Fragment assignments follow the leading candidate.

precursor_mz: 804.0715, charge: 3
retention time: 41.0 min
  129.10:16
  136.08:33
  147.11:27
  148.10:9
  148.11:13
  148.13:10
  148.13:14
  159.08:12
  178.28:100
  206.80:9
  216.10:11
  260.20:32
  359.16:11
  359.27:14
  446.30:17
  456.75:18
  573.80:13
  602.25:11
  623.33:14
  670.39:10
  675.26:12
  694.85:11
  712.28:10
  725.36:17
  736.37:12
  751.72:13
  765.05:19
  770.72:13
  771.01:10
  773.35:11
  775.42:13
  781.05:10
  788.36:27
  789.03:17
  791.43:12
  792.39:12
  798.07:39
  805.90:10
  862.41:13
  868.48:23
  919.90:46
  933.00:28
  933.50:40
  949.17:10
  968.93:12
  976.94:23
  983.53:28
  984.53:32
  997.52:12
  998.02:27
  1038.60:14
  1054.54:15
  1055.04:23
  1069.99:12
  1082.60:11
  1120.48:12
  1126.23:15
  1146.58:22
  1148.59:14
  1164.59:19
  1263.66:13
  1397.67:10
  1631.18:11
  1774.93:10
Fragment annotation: 933.50 (y17^2+ isotope), 798.07 (precursor-18^3+), 260.20 (y2), 933.00 (y17^2+), 147.11 (y1), 998.02 (y18^2+ isotope), 976.94 (b19^2+), 1055.04 (y19^2+ isotope), 868.48 (y16^2+), 129.10 (y1-18), 1054.54 (y19^2+), 1038.60 (y10), 359.27 (y3), 775.42 (y14^2+), 997.52 (y18^2+), 675.26 (b7), 159.08 (b2), 216.10 (b3)
Candidate sequences:
1. TGGSNEESVNHLFGHSADLVVIK (99%)
Molecular formula: C104H164N30O36
Calculated mass: 2409.1925 Da
Error: +0.1 ppm
Matched intensity: 33%
Cleavages seen: 12 of 22
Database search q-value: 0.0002
Protein match: 5-dehydro-2-deoxygluconokinase (iolC, P42414)
Organism: Bacillus subtilis
Residues whose order the peaks leave open: T1-G2, S8-V9, N10-F13, G14-L19

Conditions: The biological material was derived from Bacillus subtilis subsp. subtilis str. 168. In-cell crosslinking mass spectrometry with the cleavable crosslinker DSSO was used to map protein-protein interactions in Bacillus subtilis. For this dataset the soluble proteome of crosslinked cells was separated by protein size exclusion chromatography into pools, each digested, with crosslinked peptides enriched and fractionated by cation exchange and peptide size exclusion chromatography before LC-MS; results were used to validate AlphaFold-Multimer models. Sample details: strain: 168; material: cells, soluble proteome; treatment: in-cell crosslinking with DSSO; extract: crosslinked peptides enriched by cation exchange and size exclusion chromatography. Proteolytic enzyme: trypsin. Measurements were performed with Orbitrap Fusion Lumos as the instrument.